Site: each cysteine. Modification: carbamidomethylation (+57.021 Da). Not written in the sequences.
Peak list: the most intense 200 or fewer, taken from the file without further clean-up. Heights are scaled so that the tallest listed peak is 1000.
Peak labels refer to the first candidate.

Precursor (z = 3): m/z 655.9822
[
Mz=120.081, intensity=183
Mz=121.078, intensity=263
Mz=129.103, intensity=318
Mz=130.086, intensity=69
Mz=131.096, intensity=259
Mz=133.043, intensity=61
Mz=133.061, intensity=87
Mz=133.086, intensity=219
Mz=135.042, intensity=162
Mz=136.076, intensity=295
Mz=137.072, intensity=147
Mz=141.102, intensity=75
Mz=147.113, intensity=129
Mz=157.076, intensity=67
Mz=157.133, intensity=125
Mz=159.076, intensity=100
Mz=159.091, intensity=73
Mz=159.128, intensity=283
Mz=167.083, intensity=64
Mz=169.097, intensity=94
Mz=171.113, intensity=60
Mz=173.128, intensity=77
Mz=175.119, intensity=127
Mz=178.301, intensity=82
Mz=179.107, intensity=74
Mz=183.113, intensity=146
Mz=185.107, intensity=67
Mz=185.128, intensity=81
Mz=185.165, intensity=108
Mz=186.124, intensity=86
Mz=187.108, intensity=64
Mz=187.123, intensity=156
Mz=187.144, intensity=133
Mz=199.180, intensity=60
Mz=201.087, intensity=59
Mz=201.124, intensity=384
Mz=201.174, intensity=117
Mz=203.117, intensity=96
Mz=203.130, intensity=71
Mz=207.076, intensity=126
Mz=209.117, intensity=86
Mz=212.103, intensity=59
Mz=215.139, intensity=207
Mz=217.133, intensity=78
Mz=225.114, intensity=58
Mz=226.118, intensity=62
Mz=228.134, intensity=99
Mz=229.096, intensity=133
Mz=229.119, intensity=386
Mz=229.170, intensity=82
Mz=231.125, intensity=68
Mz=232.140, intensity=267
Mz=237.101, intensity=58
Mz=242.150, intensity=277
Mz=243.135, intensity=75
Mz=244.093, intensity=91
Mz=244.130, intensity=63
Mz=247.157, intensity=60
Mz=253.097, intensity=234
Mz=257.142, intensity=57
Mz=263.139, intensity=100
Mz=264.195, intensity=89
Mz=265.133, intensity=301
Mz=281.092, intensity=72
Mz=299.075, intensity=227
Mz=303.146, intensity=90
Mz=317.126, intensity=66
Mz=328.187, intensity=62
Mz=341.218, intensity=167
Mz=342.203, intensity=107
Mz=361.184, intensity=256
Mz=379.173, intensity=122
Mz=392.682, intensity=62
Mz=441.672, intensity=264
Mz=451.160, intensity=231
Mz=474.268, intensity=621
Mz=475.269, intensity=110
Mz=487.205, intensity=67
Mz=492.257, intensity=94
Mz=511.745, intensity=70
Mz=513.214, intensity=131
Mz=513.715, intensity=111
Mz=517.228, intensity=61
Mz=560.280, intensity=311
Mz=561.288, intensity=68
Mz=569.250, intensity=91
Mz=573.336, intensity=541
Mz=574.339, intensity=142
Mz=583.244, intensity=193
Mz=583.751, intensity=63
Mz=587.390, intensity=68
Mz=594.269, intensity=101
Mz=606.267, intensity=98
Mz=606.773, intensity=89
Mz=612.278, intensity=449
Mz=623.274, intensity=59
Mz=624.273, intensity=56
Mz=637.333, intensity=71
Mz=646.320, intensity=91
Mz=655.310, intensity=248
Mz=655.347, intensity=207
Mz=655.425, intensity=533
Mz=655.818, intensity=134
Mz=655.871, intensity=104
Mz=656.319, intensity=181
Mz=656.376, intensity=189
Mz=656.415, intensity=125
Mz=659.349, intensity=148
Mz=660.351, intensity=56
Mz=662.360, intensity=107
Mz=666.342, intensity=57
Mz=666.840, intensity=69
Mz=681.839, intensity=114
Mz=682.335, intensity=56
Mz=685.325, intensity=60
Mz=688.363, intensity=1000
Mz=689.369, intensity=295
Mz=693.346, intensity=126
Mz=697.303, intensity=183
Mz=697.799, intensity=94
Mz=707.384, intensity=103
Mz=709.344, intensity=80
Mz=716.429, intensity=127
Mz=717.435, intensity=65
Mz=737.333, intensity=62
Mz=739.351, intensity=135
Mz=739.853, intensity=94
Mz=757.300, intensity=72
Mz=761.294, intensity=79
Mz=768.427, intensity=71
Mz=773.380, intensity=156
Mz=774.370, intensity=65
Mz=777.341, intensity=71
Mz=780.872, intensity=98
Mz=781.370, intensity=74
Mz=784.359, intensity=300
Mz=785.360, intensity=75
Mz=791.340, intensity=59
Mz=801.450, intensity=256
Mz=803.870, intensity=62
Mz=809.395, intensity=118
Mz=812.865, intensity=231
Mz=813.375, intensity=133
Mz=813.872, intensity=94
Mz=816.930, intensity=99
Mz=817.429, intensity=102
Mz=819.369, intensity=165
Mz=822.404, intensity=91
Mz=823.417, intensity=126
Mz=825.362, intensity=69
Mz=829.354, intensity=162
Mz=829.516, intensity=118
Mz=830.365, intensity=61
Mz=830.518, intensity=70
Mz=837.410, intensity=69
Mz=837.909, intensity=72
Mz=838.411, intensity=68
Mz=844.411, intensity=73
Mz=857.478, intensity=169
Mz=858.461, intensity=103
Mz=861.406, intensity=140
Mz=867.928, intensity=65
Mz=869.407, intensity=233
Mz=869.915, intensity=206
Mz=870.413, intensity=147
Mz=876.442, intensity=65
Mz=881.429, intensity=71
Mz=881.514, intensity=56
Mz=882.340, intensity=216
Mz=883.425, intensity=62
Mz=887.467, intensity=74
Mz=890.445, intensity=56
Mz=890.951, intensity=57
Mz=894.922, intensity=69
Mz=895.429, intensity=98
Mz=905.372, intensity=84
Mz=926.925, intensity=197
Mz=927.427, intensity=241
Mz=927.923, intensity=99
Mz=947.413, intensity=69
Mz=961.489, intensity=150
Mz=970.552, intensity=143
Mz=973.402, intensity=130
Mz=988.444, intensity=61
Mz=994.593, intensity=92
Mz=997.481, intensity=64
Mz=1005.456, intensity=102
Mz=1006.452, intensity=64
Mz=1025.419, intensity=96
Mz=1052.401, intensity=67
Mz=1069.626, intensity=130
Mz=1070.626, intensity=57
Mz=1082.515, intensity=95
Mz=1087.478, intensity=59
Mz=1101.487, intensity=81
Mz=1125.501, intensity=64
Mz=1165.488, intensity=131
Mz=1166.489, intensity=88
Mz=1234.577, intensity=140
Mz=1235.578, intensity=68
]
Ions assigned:
y1+ 175.119
y2+ 232.140
y3+ 361.184
y4+ 474.268
y5+ 573.336
y6+ 688.363
y7+ 801.450
y11+ 1234.577
y12++ 681.839
y13++ 739.351
y14++ 812.865
y15++ 869.407
y16++ 926.925
b2+ 229.119
b3+ 342.203
b9+ 1005.456
b10+ 1165.488
b10++ 583.244
b12++ 697.303
y14-CH4SO++ 780.872
y14-H2O++ 803.870
y15-CH4SO++ 837.410
y16-CH4SO++ 894.922
b10-CH4SO+ 1101.487
a2+ 201.124
internal-LDV 328.187
C(cam) immonium 133.043
y4+ iso1 475.269
y5+ iso1 574.339
b10++ iso1 583.751
y12++ iso1 682.335
y6+ iso1 689.369
b12++ iso1 697.799
y13++ iso1 739.853
y14-CH4SO++ iso1 781.370
y14++ iso1 813.375
y14++ iso2 813.872
y15-CH4SO++ iso1 837.909
y15-CH4SO++ iso2 838.411
y15++ iso1 869.915
y15++ iso2 870.413
y16-CH4SO++ iso1 895.429
y16++ iso1 927.427
y16++ iso2 927.923
b9+ iso1 1006.452
b10+ iso1 1166.489
y11+ iso1 1235.578
Proposed peptide: LDIM(+15.99)DKGTDCLDVLEGR
Reliability: almost certain
Not ruled out: none close
Chemical formula: C80H136N22O31S2
Theoretical neutral mass: 1964.9183 Da
Precursor mass error: +3.3 ppm
Share of listed intensity explained: 32%
Source protein: Phragmoplastin DRP1C (DRP1C, Q8LF21)
Location: 214-230
Observed mass: 1964.925 Da

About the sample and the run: The sample derives from Arabidopsis thaliana. Sample details: material: aerial parts; treatment: wind 4 m/s for 5 min; genotype: MKK1-TurboID transgenic. Acquisition instrument: Orbitrap Fusion Lumos.